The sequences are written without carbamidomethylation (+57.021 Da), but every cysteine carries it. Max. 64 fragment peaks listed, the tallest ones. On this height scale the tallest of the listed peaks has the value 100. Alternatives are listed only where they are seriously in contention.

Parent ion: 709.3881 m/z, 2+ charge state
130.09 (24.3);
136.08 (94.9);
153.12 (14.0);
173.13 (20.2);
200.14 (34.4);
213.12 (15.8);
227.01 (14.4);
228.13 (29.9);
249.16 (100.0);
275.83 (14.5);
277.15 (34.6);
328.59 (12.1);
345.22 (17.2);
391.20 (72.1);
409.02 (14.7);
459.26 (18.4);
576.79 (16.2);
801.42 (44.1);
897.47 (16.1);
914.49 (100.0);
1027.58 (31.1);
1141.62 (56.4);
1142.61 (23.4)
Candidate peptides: {"YINIINLDNPTK": "99%"}
Molecular formula: C64H104N16O20 | Matched intensity: 82% | Backbone bonds with an ion: 6 of 11 | From protein: WD40 repeat protein poxJ (AO090005001624, Q2UPI8) | Protein's organism: Aspergillus oryzae | Neutral mass: 1416.762 Da
Annotated peaks: 130.09 = y1-NH3, 136.08 = Imm-Y, 200.14 = int IN-CO, 228.13 = int IN, 249.16 = a2, 277.15 = b2, 345.22 = y3, 391.20 = b3, 459.26 = y4, 801.42 = y7, 897.47 = y8-NH3, 914.49 = y8, 1027.58 = y9, 1141.62 = y10

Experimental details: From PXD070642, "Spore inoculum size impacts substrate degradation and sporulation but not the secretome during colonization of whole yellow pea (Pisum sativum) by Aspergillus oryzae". Species in the dataset: Lathyrus oleraceus and Aspergillus oryzae RIB40. Conditions of this sample: material: aqueous extract of colonized pea; time: 7 days; medium: whole yellow pea (solid-state fermentation). The digestion used trypsin. Spectrometer: Orbitrap Exploris 480.